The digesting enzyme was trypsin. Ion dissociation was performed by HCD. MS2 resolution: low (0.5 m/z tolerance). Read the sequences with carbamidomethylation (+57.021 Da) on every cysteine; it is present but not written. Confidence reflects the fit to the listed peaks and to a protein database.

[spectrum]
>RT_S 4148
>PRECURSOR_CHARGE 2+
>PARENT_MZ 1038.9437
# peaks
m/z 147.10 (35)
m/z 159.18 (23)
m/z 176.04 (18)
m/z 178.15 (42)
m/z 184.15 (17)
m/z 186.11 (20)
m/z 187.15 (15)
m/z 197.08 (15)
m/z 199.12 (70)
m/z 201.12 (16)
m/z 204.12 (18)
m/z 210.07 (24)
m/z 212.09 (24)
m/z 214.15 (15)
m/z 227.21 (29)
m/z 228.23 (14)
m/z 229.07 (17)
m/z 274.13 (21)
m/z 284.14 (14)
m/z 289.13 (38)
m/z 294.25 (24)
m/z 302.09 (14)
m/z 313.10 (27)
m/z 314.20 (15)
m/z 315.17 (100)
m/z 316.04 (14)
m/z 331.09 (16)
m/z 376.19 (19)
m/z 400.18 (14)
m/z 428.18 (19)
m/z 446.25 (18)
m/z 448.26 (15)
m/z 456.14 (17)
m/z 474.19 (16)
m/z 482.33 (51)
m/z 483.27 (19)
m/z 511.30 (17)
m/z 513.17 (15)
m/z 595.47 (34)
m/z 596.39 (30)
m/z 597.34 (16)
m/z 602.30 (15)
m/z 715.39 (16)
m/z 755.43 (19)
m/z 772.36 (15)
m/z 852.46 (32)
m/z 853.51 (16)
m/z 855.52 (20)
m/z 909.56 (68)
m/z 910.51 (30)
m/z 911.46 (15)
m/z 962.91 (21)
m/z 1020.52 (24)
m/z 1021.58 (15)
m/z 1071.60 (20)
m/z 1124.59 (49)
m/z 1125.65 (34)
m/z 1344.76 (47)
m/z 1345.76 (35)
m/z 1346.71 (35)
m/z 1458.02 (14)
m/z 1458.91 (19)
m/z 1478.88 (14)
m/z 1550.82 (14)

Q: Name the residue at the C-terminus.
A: The residue is lysine (K).

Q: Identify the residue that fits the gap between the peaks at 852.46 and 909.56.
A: The residue mass of glycine (G) is 57.02, which matches the gap of 57.10.

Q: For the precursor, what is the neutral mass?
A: Neutral mass = 2 × (m/z − 1.00728) = 2075.873 Da.

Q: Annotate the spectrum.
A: 147.10 y1+, 294.25 y2+, 482.33 y4+, 595.47 y5+, 755.43 y6+, 852.46 y7+, 909.56 y8+, 1124.59 y10+, 1344.76 y12+, 1020.52 y9-NH3+, 227.21 b2-H2O+, 474.19 b4-H2O+, 602.30 b5-H2O+, 715.39 b6-H2O+, 772.36 b7-H2O+, 483.27 y4+ iso1, 853.51 y7+ iso1, 910.51 y8+ iso1, 1021.58 y9-NH3+ iso1, 1125.65 y10+ iso1, 1345.76 y12+ iso1

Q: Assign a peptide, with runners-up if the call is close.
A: EDSCQLGYSQGPCLGMFK (confidence 0.99)